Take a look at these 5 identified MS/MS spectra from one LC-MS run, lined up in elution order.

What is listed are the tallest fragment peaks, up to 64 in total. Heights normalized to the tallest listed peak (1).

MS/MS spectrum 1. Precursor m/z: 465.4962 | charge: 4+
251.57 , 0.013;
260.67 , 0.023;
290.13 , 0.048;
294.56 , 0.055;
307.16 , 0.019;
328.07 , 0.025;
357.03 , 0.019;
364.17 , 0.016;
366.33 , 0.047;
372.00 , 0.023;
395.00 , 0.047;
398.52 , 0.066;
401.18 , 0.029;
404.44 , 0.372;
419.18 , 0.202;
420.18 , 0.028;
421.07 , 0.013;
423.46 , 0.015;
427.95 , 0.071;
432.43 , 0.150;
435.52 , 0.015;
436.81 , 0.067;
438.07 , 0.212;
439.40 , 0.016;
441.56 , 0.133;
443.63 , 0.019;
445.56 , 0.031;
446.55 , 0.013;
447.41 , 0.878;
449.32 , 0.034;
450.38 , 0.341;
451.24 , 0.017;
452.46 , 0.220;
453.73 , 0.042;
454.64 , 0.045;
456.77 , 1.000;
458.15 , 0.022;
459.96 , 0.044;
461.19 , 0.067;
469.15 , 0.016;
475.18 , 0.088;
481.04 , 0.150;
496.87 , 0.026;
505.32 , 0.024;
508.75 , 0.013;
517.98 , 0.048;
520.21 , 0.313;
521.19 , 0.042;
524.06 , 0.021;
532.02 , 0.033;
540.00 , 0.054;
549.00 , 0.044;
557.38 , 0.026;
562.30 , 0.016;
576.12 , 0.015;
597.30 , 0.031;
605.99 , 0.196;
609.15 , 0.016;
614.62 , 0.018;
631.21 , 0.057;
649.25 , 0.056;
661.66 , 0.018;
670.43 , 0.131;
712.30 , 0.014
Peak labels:
  290.13 y(2)
  419.18 y(3)
  520.21 y(4)
  649.25 y(5)
  505.32 b(7)²⁺
  605.99 b(9)²⁺
  404.44 b(9)³⁺
  670.43 b(10)²⁺
  447.41 b(10)³⁺
  401.18 y(3)-H2O
  631.21 y(5)-H2O
  452.46 y(8)-H2O²⁺
  432.43 b(5)-H2O²⁺
  441.56 b(5)²⁺ or b(10)-H2O³⁺
  420.18 y(3) 13C
  521.19 y(4) 13C
Possible identities:
* (+229.16)-LRRPEGASNETERD [secure]
Elemental formula: C72[13C]4H128N25[15N]O28; Intensity explained: 48%

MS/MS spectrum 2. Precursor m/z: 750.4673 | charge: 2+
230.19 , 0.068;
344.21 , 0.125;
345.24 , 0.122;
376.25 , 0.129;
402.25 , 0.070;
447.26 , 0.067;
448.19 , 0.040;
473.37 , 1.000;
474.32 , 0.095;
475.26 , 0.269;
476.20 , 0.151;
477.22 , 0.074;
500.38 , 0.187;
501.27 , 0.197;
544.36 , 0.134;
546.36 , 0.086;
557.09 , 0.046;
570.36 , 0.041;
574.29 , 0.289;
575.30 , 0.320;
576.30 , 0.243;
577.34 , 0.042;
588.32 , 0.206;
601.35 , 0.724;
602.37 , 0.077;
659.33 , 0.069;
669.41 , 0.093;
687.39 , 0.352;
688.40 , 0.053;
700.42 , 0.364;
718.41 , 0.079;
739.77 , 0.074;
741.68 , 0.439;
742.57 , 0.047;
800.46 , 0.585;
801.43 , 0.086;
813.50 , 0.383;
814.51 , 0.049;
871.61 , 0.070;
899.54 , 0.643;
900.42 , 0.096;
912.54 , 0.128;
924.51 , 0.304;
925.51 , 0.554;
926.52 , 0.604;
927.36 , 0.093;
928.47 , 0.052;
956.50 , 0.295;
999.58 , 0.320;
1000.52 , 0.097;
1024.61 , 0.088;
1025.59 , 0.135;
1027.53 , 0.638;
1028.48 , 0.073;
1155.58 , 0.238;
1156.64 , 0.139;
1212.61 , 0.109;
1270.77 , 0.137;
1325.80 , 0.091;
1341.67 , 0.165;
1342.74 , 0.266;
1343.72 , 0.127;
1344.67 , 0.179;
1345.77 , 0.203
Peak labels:
  376.25 y(1)
  473.37 y(2)
  544.36 y(3)
  601.35 y(4)
  700.42 y(5)
  813.50 y(6)
  912.54 y(7)
  999.58 y(8)
  500.38 y(8)²⁺
  1155.58 y(10)
  402.25 b(2)
  501.27 b(3)
  588.32 b(4)
  687.39 b(5)
  800.46 b(6)
  899.54 b(7)
  956.50 b(8)
  1027.53 b(9)
  570.36 b(4)-H2O
  669.41 b(5)-H2O
  659.33 a(5)
  871.61 a(7)
  741.68 p-H2O²⁺
  474.32 y(2) 13C
  602.37 y(4) 13C
  688.40 b(5) 13C
  801.43 b(6) 13C
  814.51 y(6) 13C
  900.42 b(7) 13C
  1000.52 y(8) 13C
  1028.48 b(9) 13C
  1156.64 y(10) 13C
Possible identities:
* (+229.16)-DGVSVLVGAPK(+229.16) [secure]
Elemental formula: C62[13C]8H120N14[15N]2O19; Intensity explained: 61%

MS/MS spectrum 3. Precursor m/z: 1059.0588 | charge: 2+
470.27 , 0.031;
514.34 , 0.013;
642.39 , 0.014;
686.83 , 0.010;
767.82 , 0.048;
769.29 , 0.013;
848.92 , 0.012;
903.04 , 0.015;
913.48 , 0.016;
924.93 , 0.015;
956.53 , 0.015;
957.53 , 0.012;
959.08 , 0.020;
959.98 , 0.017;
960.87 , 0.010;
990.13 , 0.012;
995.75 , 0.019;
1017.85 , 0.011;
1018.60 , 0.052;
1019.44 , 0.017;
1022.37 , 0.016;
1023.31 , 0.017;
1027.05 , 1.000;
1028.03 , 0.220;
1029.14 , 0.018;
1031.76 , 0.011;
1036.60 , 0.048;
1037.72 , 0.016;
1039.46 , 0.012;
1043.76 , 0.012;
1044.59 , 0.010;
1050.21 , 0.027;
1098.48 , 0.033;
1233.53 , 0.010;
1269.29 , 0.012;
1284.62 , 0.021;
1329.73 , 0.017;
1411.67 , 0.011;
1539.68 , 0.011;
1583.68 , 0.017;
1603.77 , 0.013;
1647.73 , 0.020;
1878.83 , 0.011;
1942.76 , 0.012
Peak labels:
  470.27 y(4)
  1098.48 b(10)
  1284.62 b(11)
  1647.73 b(14)
  1050.21 p-H2O²⁺
Possible identities:
* (+229.16)-GVQGASNLAAWSM(+15.99)EPVVR [probable]
Elemental formula: C89[13C]4H150N25[15N]O28S; Intensity explained: 7%

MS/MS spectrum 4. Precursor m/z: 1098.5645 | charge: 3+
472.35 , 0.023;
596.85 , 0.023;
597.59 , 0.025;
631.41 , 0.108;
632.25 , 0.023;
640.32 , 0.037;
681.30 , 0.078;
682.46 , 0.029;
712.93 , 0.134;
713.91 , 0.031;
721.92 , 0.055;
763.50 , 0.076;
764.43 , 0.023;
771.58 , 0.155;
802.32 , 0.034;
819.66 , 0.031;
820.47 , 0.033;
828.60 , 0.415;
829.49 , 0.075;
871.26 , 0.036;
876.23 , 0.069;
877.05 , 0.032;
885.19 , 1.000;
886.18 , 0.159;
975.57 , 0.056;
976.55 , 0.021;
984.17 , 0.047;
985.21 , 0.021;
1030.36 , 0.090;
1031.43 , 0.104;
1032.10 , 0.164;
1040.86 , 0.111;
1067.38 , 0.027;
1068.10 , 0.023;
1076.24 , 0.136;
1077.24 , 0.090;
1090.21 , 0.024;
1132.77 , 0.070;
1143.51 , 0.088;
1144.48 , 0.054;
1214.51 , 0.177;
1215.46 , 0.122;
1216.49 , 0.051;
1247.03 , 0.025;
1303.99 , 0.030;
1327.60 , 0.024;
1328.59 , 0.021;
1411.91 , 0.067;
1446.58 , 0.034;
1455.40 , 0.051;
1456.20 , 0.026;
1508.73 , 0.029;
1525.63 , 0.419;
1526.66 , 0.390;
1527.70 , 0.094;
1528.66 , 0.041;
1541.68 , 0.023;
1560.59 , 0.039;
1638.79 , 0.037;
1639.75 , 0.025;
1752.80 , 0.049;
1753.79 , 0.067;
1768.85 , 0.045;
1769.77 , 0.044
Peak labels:
  472.35 y(4)
  802.32 y(7)
  1030.36 y(8)
  1143.51 y(9)
  1214.51 y(10)
  1327.60 y(11)
  1525.63 y(13)
  763.50 y(13)²⁺
  1638.79 y(14)
  1752.80 y(15)
  681.30 b(4)
  596.85 b(9)²⁺
  640.32 b(10)²⁺
  721.92 b(11)²⁺
  1541.68 b(12)
  771.58 b(12)²⁺
  828.60 b(13)²⁺
  1768.85 b(14)
  885.19 b(14)²⁺
  984.17 b(16)²⁺
  1040.86 b(17)²⁺
  1076.24 b(18)²⁺
  1132.77 b(19)²⁺
  1455.40 b(24)²⁺
  1508.73 y(13)-NH3
  631.41 b(10)-H2O²⁺
  712.93 b(11)-H2O²⁺
  1031.43 b(17)-H2O²⁺
  682.46 b(4) 13C
  1144.48 y(9) 13C
  1215.46 y(10) 13C
  1328.59 y(11) 13C
  1526.66 y(13) 13C
  1639.75 y(14) 13C
  1753.79 y(15) 13C
  1769.77 b(14) 13C
Possible identities:
* (+229.16)-ADHQPLTEASYVNLPTIALC(+125.05)NTDSPLR [secure]
Elemental formula: C141[13C]4H230N37[15N]O47S; Intensity explained: 76%

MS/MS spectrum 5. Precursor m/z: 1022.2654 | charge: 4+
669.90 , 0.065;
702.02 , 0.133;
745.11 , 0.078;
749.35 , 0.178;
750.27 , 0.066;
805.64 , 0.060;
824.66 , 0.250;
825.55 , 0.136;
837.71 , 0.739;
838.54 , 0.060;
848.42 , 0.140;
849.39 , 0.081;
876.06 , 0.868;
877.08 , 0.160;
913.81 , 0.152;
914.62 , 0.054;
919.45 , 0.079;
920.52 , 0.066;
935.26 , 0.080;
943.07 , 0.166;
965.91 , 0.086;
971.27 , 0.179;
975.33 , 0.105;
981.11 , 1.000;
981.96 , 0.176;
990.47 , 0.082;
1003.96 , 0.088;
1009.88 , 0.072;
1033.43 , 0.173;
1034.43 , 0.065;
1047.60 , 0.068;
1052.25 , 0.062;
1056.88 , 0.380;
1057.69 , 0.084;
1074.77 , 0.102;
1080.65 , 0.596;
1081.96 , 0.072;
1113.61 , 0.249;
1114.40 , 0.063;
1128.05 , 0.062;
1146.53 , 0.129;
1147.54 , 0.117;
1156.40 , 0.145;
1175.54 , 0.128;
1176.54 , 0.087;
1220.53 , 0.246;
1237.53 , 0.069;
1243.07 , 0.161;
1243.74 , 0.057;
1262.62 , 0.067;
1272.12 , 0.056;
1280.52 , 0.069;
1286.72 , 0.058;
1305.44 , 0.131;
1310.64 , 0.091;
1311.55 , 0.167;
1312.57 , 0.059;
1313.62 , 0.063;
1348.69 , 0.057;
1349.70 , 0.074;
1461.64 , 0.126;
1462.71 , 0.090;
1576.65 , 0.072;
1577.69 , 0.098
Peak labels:
  749.35 y(6)
  848.42 y(7)
  1033.43 y(9)
  1146.53 y(10)
  1348.69 y(12)
  1461.64 y(13)
  1576.65 y(14)
  1128.05 y(19)²⁺
  1220.53 y(21)²⁺
  971.27 y(23)³⁺
  1175.54 b(8)
  824.66 b(10)²⁺
  1052.25 b(14)²⁺
  837.71 b(17)³⁺
  1313.62 b(18)²⁺
  876.06 b(18)³⁺
  981.11 b(21)³⁺
  1056.88 b(23)³⁺
  1080.65 b(24)³⁺
  750.27 y(6) 13C
  849.39 y(7) 13C
  1034.43 y(9) 13C
  1147.54 y(10) 13C
  1176.54 b(8) 13C
  1462.71 y(13) 13C
Possible identities:
* (+229.16)-GLATFC(+125.05)LDK(+229.16)DALRDEYDDLSDLNAVQMESVR [secure]
Elemental formula: C170[13C]8H283N43[15N]2O60S2; Intensity explained: 61%

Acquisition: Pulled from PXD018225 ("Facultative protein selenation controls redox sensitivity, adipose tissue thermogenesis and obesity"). The sample is from Mus musculus. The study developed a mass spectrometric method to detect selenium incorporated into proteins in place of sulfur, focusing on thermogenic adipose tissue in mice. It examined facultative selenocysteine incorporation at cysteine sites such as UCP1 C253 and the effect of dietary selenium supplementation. Cleaved with trypsin. Acquired on LTQ Orbitrap Velos with CID. MS2 resolution: low (0.5 m/z tolerance).